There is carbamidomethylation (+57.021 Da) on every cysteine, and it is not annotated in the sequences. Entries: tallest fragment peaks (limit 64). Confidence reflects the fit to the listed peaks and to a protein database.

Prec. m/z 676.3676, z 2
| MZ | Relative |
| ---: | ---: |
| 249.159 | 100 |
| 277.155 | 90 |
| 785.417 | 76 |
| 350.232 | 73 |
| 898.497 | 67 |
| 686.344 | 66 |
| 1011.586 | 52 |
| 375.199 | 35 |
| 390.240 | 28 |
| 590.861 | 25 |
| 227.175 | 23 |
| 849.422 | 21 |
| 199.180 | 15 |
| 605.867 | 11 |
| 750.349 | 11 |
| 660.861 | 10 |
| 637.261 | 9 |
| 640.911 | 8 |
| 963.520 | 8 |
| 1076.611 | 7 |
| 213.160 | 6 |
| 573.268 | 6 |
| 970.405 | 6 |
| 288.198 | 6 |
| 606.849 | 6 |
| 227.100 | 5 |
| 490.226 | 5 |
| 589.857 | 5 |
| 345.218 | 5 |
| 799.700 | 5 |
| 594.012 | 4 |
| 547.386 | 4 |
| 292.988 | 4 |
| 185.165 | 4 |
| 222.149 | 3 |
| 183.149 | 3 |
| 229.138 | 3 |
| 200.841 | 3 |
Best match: YLLLVLM[Oxidation]DAER
Estimated confidence: 99%
Other contenders: none
Modified residues: oxidation on M7
Chemical formula: C61H102N14O18S
Monoisotopic mass: 1350.7217 Da
Error: -0.8 ppm
Explained intensity: 69%
Protein match: Signal recognition particle subunit SRP68 (SRP68, Q9UHB9)
Taxon: Homo sapiens
Observed mass: 1350.721 Da
Order taken from the database: Y1-L2, A9-R11
Matched peaks:
375.199	y3
490.226	y4
637.261	y5
750.349	y6
849.422	y7
277.155	b2
390.240	b3
573.268	y5-CH4SO
686.344	y6-CH4SO
785.417	y7-CH4SO
898.497	y8-CH4SO
1011.586	y9-CH4SO
249.159	a2

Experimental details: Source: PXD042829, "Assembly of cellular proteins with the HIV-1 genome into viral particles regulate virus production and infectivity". Sample: Homo sapiens. The sample: strain: SupT1; material: Flag immunoprecipitate from cell lysate. The peptides come from proteins digested with trypsin. Data were collected on Q Exactive. Note that fragments of known charge are reported as if singly charged.